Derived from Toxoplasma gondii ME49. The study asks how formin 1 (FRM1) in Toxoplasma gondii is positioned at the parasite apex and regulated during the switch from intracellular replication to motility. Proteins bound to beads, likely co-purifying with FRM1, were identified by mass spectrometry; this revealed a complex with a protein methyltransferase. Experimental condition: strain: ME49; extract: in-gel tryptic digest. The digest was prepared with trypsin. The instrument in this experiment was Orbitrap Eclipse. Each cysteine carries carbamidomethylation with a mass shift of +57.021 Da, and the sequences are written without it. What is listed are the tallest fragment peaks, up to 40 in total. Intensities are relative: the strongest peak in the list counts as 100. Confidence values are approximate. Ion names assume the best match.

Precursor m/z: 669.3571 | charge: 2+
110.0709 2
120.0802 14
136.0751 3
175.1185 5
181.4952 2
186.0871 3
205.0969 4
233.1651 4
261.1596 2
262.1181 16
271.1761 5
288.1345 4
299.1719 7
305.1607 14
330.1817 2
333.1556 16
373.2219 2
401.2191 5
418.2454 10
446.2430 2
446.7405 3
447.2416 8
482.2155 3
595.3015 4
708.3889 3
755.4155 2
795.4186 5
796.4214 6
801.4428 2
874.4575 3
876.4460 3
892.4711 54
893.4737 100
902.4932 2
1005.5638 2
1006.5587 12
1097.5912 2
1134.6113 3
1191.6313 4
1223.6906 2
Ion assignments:
175.1185: y1
482.2155: y3
595.3015: y4
708.3889: y5
795.4186: y6
892.4711: y7
446.7405: y7 2+
1005.5638: y8
205.0969: b2
262.1181: b3
333.1556: b4
446.2430: b5
305.1607: y2-NH3
874.4575: y7-H2O
418.2454: a5
186.0871: internal GGA
299.1719: internal GGAL
120.0802: imm. F
Sequence: FGGALPSILCFR - 99%
PTMs: only the fixed ones | Chemical formula: C62H96N16O15S | Monoisotopic mass: 1336.6962 Da | Mass error: +2.6 ppm | Taxon: Toxoplasma gondii | Neutral mass: 1336.700 Da | Residues whose order the peaks leave open: F1-G2, C10-F11